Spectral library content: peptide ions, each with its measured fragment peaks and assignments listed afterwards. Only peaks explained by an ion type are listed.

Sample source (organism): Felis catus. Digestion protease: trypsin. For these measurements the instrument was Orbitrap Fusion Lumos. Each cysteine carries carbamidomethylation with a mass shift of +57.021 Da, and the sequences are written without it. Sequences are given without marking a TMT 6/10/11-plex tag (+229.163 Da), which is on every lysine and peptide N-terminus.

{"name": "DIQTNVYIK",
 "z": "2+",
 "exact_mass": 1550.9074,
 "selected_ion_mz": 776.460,
 "data": {"230.170": [100, "whole tag"],"345.197": [70, "b1"],"376.276": [64, "y1"],"458.280": [38, "b2"],"489.360": [29, "y2"],"586.340": [44, "b3"],"652.424": [48, "y3"],"767.458": [22, "precursor-H2O(2+)"],"767.952": [30, "precursor-NH3(2+)"],"801.430": [45, "b5"],"900.499": [62, "b6"],"966.578": [21, "y6"],"1063.563": [41, "b7"],"1094.641": [22, "y7"],"1176.644": [21, "b8"]}}
Confidence in the match: very strong